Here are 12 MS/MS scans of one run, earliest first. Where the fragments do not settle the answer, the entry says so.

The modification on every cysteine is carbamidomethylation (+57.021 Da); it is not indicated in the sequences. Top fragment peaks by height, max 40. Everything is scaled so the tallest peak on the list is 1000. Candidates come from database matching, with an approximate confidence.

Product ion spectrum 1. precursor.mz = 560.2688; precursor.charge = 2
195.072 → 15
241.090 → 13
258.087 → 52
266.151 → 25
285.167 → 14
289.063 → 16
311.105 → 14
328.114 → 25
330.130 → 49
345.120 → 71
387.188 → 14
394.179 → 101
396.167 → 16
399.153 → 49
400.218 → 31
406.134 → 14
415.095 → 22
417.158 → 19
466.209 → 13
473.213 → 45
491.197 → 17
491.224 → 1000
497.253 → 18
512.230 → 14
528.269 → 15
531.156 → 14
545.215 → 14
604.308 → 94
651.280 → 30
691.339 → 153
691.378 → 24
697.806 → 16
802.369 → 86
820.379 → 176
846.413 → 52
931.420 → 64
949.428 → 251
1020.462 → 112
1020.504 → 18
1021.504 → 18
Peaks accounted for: 394.179 is y(3) +CSK, 491.224 is y(4) +P, 604.308 is y(5) +I, 691.339 is y(6) +S, 820.379 is y(7) +E, 949.428 is y(8) +E, 1020.462 is y(9) +A, 473.213 is y(4)-H2O, 802.369 is y(7)-H2O, 931.420 is y(8)-H2O, 466.209 is y(8)-H2O 2+, 258.087 is PC internal, 330.130 is AEE internal, 345.120 is PCS internal, 417.158 is AEES internal
ID: VAEESIPCSK (prob. 99%)
Source protein: Insulin like growth factor binding protein acid labile subunit (igfals, A0A8C9WZS8)

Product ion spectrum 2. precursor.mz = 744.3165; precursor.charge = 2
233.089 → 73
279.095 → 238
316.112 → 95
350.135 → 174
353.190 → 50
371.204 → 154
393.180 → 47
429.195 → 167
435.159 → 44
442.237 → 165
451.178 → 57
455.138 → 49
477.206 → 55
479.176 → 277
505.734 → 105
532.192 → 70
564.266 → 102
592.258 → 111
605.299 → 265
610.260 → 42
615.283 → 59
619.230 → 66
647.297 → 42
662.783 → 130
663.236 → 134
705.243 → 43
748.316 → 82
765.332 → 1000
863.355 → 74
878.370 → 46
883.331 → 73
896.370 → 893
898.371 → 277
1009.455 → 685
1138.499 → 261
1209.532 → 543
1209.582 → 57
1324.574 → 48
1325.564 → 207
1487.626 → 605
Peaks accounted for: 371.204 is y(3) +HSK, 442.237 is y(4) +A, 605.299 is y(5) +Y, 765.332 is y(6) +C, 896.370 is y(7) +M, 1009.455 is y(8) +L, 1138.499 is y(9) +E, 1209.532 is y(10) +A, 1324.574 is y(11) +D, 662.783 is y(11) 2+, 279.095 is b(2) +YD, 350.135 is b(3) +A, 479.176 is b(4) +E, 592.258 is b(5) +L, 883.331 is b(7) +MC, 353.190 is y(3)-H2O, 748.316 is y(6)-NH3, 878.370 is y(7)-H2O, 451.178 is a(4), 564.266 is a(5), 1487.626 is parent, 316.112 is DAE internal, 429.195 is DAEL internal, 455.138 is MCY internal, 532.192 is CYAH internal
ID: YDAELMCYAHSK (prob. 99%)

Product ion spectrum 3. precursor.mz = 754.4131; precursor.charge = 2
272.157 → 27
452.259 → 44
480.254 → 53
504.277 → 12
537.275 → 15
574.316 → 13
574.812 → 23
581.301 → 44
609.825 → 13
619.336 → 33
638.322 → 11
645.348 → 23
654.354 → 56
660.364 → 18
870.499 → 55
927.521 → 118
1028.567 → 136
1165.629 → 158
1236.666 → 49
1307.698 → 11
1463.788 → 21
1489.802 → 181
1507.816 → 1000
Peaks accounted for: 504.277 is y(4), 660.364 is y(6) +GV, 870.499 is y(8) +PL, 927.521 is y(9) +G, 1028.567 is y(10) +T, 1165.629 is y(11) +H, 1236.666 is y(12) +A, 1307.698 is y(13) +A, 654.354 is y(13) 2+, 272.157 is b(3) +TVA, 480.254 is b(5) +AH, 581.301 is b(6) +T, 638.322 is b(7) +G, 574.316 is y(11)-H2O 2+, 609.825 is y(12)-H2O 2+, 645.348 is y(13)-H2O 2+, 452.259 is a(5), 1507.816 is parent
ID: TVAAHTGPLGVSELR (prob. 99%)
Source protein: Uncharacterized LOC116054692 (LOC116054692, A0A8C9Y2M6)

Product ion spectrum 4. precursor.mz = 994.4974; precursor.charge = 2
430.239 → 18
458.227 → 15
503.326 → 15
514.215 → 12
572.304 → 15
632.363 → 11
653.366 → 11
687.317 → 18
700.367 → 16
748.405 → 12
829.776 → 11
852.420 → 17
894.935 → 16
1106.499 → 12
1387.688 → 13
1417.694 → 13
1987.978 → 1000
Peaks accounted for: 503.326 is y(4), 632.363 is y(5) +E, 1417.694 is y(12), 458.227 is b(4)
ID: SLQEIQALDQDDESLRK (prob. 90%)
Source protein: Rho GDP-dissociation inhibitor 1 (arhgdia, A0A8C9X282)

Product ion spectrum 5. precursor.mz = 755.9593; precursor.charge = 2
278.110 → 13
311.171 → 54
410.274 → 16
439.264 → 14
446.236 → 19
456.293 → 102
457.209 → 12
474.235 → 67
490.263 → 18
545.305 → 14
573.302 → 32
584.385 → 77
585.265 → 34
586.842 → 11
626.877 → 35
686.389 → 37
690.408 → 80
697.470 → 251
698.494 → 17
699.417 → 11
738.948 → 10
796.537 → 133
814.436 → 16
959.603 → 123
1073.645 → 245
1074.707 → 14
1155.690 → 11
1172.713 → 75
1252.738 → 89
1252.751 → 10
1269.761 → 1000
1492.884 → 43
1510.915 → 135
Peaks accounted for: 456.293 is y(4), 584.385 is y(5) +K, 697.470 is y(6) +L, 796.537 is y(7) +V, 959.603 is y(8) +Y, 1073.645 is y(9) +N, 1172.713 is y(10) +V, 1269.761 is y(11) +P, 699.417 is y(12) 2+ +Q, 814.436 is b(7), 439.264 is y(4)-NH3, 1155.690 is y(10)-NH3, 1252.738 is y(11)-NH3, 626.877 is y(11)-NH3 2+, 1510.915 is parent, 311.171 is PVN internal, 410.274 is LKPA internal, 474.235 is PVNY internal, 490.263 is NYVL internal, 573.302 is PVNYV internal, 686.389 is PVNYVL internal
ID: IQPVNYVLKPALR (prob. 99%)
Source protein: Coagulation factor VIII-like (f8, A0A8C9ZK44)

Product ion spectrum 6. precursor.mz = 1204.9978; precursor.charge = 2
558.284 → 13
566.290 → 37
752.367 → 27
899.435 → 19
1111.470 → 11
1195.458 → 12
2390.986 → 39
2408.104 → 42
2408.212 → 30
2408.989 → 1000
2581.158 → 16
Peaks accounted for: 566.290 is y(4), 752.367 is y(5) +W, 899.435 is y(6) +F, 558.284 is b(6)
ID: TSQAVAGCGSDGQCMFWYQQK (prob. 60%)

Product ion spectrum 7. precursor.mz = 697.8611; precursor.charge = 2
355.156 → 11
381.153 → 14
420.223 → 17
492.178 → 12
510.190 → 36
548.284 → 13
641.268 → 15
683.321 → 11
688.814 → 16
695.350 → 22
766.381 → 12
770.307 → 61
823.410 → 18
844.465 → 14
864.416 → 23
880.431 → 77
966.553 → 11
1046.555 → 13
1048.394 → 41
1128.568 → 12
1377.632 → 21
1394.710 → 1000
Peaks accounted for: 844.465 is y(7), 864.416 is b(8), 1394.710 is parent
ID: [Gln->pyro-Glu]-QRPGEALEWIGR (prob. 60%)

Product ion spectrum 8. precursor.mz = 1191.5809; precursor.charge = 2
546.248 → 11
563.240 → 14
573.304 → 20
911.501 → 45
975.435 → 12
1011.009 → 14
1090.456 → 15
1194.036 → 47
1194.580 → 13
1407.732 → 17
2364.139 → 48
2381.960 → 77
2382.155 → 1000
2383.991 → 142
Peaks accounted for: 573.304 is y(5), 911.501 is y(8) +PQI, 1407.732 is y(14), 1011.009 is y(20) 2+, 563.240 is b(5), 975.435 is b(9), 1090.456 is b(10) +D, 2382.155 is parent
ID: VFDNSPDTVDGPGGIPQIQGVNR (prob. 90%)
Source protein: Polypeptide N-acetylgalactosaminyltransferase (LOC116055960, A0A8C9WV78)

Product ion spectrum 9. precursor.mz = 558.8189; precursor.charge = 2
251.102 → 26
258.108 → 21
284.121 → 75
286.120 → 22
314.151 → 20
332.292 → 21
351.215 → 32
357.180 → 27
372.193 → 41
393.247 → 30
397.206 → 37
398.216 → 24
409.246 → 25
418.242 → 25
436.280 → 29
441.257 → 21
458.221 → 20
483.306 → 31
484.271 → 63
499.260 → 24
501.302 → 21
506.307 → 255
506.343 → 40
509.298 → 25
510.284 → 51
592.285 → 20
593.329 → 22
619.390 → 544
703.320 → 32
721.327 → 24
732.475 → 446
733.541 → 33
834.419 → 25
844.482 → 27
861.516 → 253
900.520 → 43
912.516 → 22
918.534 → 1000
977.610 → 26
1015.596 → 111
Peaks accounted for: 506.307 is y(4), 619.390 is y(5) +L, 732.475 is y(6) +L, 861.516 is y(7) +E, 918.534 is y(8) +G, 1015.596 is y(9) +P, 418.242 is y(3)-NH3, 844.482 is y(7)-NH3, 900.520 is y(8)-H2O, 593.329 is b(6)-H2O, 284.121 is PGE internal, 397.206 is PGEL internal
ID: TPGELLALFR (prob. 99%)

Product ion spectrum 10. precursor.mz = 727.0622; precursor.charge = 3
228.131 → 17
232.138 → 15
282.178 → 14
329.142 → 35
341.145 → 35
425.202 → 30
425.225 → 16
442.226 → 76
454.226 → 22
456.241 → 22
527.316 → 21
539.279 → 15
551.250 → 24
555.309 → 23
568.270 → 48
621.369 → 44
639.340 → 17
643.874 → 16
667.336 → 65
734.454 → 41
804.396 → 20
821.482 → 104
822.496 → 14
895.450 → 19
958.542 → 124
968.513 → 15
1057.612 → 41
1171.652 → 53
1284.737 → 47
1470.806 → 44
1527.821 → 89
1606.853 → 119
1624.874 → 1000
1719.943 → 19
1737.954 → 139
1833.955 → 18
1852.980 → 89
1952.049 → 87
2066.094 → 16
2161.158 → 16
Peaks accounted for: 232.138 is y(2) +GR, 621.369 is y(5) +YLL, 734.454 is y(6) +L, 821.482 is y(7) +S, 958.542 is y(8) +H, 1057.612 is y(9) +V, 1171.652 is y(10) +N, 1284.737 is y(11) +L, 1470.806 is y(13) +GE, 1527.821 is y(14) +G, 1624.874 is y(15) +P, 1737.954 is y(16) +L, 1852.980 is y(17) +D, 1952.049 is y(18) +V, 2066.094 is y(19) +N, 228.131 is b(2) +LN, 442.226 is b(4) +VD, 555.309 is b(5) +L, 895.450 is b(9), 1606.853 is y(15)-H2O, 1719.943 is y(16)-H2O, 425.202 is b(4)-NH3, 527.316 is a(5), 329.142 is NVD internal, 341.145 is PGGE internal, 454.226 is PGGEL internal, 456.241 is ELNV internal, 568.270 is PGGELN internal
ID: LNVDLPGGELNVHSLYLLGR (prob. 99%)
Source protein: Uncharacterized LOC116064682 (LOC116064682, A0A8C9ZB05)

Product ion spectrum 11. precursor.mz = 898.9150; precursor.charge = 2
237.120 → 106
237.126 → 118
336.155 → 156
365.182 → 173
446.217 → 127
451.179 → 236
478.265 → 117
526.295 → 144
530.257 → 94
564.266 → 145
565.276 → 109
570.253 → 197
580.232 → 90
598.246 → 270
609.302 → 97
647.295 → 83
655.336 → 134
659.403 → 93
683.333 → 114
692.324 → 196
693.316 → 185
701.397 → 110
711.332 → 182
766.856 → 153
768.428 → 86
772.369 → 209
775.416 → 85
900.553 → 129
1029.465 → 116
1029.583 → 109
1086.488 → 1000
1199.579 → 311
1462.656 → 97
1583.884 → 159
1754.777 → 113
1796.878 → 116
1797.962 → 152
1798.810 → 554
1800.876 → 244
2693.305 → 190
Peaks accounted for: 365.182 is y(3) +SMK, 478.265 is y(4) +I, 609.302 is y(5) +M, 772.369 is y(6) +Y, 1029.465 is y(8) +EQ, 1086.488 is y(9) +G, 1199.579 is y(10) +L, 766.856 is y(13) 2+ +ADF, 336.155 is b(3) +TYA, 451.179 is b(4) +D, 598.246 is b(5) +F, 711.332 is b(6) +L, 580.232 is b(5)-H2O, 693.316 is b(6)-H2O, 237.120 is a(2), 570.253 is a(5), 683.333 is a(6)
ID: TYADFLGEQYMISMK (prob. 99%)
Source protein: Serotransferrin (tfa, A0A8D0AFZ3)

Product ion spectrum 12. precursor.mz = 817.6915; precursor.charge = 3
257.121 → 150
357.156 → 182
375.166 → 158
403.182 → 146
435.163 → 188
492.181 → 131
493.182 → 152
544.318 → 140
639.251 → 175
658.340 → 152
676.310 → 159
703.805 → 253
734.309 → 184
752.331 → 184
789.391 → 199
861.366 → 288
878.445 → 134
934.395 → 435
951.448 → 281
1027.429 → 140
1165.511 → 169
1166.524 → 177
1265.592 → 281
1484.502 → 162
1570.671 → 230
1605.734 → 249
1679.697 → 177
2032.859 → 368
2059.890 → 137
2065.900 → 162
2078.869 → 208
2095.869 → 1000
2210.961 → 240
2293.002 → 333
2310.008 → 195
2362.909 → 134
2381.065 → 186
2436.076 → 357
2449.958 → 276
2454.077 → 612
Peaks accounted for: 435.163 is y(3) +CQQ, 492.181 is y(4) +G, 639.251 is y(5) +F, 752.331 is y(6) +L, 375.166 is b(3) +ITC, 676.310 is b(6) +LGM, 934.395 is b(8) +EE, 257.121 is y(2)-H2O, 2059.890 is y(17)-NH3, 357.156 is b(3)-H2O
ID: ITCLGMEEM[Oxidation]VDIYQLFGCQQ (prob. 90%)
Source protein: Complement C3-like (LOC116058019, A0A8C9YVH1)

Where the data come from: Proteins were proteolysed with trypsin. Acquired on timsTOF Pro.